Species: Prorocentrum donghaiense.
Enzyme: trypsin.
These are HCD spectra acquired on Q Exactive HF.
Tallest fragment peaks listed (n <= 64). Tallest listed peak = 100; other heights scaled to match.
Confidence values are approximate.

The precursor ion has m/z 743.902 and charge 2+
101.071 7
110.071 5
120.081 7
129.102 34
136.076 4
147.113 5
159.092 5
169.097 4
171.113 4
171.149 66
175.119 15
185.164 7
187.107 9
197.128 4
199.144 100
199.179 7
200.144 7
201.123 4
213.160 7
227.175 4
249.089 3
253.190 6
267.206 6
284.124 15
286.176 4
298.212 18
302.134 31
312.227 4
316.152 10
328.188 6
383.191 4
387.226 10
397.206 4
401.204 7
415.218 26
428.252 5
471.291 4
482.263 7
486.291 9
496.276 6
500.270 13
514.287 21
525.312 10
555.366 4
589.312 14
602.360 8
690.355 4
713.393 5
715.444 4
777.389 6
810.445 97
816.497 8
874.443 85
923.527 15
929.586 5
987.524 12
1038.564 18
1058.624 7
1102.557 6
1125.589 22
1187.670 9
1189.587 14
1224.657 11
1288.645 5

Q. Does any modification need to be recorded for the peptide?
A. Yes. Mods: oxidation on M13.

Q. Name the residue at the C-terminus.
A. R (arginine).

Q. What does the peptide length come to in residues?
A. 14 residues long.

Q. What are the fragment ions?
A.
mz,ion
175.119,y1
589.312,y5
690.355,y6
777.389,y7
874.443,y8
987.524,y9
1102.557,y10
1189.587,y11
1288.645,y12
199.144,b2
298.212,b3
500.270,b5
525.312,y5-CH4SO
713.393,y7-CH4SO
810.445,y8-CH4SO
923.527,y9-CH4SO
1125.589,y11-CH4SO
1224.657,y12-CH4SO
482.263,b5-H2O
171.149,a2
169.097,VS-H2O internal
171.113,LG internal
187.107,VS internal
284.124,VSD-H2O internal
286.176,VVS internal
302.134,VSD internal
316.152,SDL internal
383.191,PSTP internal
401.204,VVSD internal
415.218,VSDL internal
496.276,PSTPL internal

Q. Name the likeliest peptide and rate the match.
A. VVVSDLPSTPLGM(+15.99)R
Confidence in the match: 99%